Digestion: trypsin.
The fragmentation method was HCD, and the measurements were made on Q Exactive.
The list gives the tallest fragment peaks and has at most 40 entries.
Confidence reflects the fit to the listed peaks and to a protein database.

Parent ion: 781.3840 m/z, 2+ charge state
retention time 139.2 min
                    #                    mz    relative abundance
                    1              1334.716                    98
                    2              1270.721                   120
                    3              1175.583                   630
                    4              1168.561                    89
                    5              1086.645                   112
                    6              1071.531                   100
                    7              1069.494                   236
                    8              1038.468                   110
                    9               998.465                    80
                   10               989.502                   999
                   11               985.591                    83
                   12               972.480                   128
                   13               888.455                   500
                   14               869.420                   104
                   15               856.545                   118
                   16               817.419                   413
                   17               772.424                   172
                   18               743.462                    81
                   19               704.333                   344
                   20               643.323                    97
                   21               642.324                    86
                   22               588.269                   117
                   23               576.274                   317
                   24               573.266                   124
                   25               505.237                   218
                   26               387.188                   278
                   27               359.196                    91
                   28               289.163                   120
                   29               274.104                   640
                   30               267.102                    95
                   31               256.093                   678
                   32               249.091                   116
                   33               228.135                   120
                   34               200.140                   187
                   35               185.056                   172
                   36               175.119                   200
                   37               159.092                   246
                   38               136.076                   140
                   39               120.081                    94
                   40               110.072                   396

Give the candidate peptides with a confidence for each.
1. DSALWTALQASENR (confidence 0.99)

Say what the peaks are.
159.092 [imm. W], 175.119 [y1], 185.056 [b2-H2O], 256.093 [b3-H2O], 274.104 [b3], 289.163 [y2], 387.188 [b4], 505.237 [y4], 573.266 [b5], 576.274 [y5], 704.333 [y6], 817.419 [y7], 888.455 [y8], 972.480 [y9-NH3], 989.502 [y9], 1175.583 [y10]
Probable co-eluting peptide: LDNC(+57.02)HSTPIHVAEYMLDTAR/3 at m/z 781.70, with 869.420 [y7], 998.465 [y8], 1038.468 [b9], 1069.494 [y9], 1168.561 [y10]